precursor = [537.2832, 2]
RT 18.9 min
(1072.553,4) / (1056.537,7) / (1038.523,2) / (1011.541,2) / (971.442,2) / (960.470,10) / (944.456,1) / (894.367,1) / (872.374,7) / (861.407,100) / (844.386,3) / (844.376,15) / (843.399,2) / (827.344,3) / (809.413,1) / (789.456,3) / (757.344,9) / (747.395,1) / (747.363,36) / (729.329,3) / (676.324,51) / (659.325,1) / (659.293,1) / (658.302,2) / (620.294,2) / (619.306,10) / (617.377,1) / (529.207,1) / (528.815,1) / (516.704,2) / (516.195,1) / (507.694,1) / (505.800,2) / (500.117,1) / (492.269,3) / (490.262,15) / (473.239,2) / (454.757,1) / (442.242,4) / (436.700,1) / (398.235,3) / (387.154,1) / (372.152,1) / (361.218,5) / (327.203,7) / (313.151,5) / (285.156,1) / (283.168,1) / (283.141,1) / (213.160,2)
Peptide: LVNAGEESVR
Confidence: near certain, 99%
Chemical formula: C44H76N14O17; Calculated monoisotopic mass: 1072.5513 Da; Mass error: +0.5 ppm; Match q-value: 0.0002; From protein: TonB-dependent receptor (CCNA_01042, A0A0H3C705); Protein positions: 647-656; Species: Caulobacter vibrioides; Peptide ends: one end was not made by the enzyme; Residues whose order the peaks leave open: S8-R10
Explained peaks: 361.22: y3 | 490.26: y4 | 619.31: y5 | 676.32: y6 | 747.36: y7 | 861.41: y8 | 960.47: y9 | 213.16: b2 | 327.20: b3 | 398.24: b4 | 473.24: y4-NH3 | 659.29: y6-NH3 | 843.40: y8-H2O | 844.38: y8-NH3 | 285.16: internal VNA | 372.15: internal NAGE | 387.15: internal AGEE

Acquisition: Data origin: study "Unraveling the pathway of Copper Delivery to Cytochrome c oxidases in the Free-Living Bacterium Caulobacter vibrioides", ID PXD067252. Derived from Caulobacter vibrioides NA1000. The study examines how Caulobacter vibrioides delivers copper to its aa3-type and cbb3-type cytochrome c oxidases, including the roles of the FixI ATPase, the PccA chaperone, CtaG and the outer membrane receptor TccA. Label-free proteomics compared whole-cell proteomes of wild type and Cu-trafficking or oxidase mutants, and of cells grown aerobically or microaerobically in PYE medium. Sample conditions: strain: NA1000; material: whole cells. The peptides result from digestion with trypsin. Spectrometer: timsTOF Pro.